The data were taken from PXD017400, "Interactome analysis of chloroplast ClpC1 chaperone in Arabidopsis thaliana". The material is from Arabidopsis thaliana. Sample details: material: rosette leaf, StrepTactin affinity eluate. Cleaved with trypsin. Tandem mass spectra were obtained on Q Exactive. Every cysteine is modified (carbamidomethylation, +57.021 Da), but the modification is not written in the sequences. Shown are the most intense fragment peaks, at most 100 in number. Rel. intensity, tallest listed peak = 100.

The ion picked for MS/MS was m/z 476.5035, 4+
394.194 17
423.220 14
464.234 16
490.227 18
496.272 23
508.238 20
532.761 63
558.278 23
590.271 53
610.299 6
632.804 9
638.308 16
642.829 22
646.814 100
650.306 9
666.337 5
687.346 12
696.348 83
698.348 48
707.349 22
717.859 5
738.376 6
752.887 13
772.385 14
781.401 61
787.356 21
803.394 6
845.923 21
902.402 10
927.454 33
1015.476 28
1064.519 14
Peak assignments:
490.227  y4
927.454  y8
464.234  y8^2+
1064.519  y9
532.761  y9^2+
590.271  y10^2+
646.814  y11^2+
696.348  y12^2+
752.887  y13^2+
781.401  y14^2+
845.923  y15^2+
638.308  y11-17^2+
687.346  y12-18^2+
772.385  y14-18^2+
Ranked matches:
#1 LVEGLVLDHGSRHPDMK, probability 0.50
#2 LVEGIVLDHGSRHPDMK, probability 0.50